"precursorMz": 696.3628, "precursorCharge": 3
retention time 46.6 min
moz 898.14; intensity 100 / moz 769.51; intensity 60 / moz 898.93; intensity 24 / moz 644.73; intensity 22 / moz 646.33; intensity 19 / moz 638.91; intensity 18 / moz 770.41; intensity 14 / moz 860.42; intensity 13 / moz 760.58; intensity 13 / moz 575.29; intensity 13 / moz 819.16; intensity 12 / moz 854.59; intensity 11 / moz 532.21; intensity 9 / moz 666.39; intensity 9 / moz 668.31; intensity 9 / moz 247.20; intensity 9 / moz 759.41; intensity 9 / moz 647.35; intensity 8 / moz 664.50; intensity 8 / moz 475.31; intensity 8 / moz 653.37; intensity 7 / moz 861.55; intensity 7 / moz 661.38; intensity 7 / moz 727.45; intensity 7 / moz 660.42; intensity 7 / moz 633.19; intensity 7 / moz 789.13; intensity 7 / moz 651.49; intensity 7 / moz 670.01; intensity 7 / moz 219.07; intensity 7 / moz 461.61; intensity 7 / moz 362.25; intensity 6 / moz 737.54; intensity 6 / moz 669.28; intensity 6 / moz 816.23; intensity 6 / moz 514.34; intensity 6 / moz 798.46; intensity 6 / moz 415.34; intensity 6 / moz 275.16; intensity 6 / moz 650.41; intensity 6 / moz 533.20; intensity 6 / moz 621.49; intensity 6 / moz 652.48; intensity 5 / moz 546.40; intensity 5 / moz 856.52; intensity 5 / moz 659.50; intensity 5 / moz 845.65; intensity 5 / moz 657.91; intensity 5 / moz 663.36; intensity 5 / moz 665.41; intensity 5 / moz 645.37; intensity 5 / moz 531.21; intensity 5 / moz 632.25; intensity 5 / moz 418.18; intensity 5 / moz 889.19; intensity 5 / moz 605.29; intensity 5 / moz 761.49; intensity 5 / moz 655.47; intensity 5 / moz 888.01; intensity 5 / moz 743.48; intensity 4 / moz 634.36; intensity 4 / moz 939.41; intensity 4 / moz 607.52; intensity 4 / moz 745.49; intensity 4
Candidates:
* [+42.0106]-IHSAVPLLC[+57.0215]DQQHAINTK | 0.85
Modified residues: acetylation on the N-terminus and carbamidomethylation on C9
Calculated mass: 2086.0630 Da
Backbone bonds with an ion: 8 of 17
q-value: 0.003
Source protein: Importin N-terminal domain-containing protein (TCDM_07317, V5BAA2)
Order not shown by the fragments: S3-A4, P6-L7, L8-D10, Q12-A14, I15-K18
What each peak is:
ion	m/z
b2-H2O	275.16
y4	475.31
b5-H2O	532.21
b10++	575.29
b11++	638.91
y17+++	644.73
y11++	664.50
y6-NH3	666.39
b7 or y13-H2O++	760.58
y13++	769.51
y14++	819.16
y15++ or b15-H2O++	854.59
y16++	898.14
y8	939.41

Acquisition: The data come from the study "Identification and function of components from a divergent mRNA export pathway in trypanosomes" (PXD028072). The biological material was derived from Trypanosoma cruzi Dm28c. Experimental condition: strain: Dm28c; treatment: pull-down bait TcSub2. The enzyme used for digestion was trypsin. Spectra from LTQ Orbitrap XL ETD. Fragment masses are of low resolution, good to about 0.5 m/z.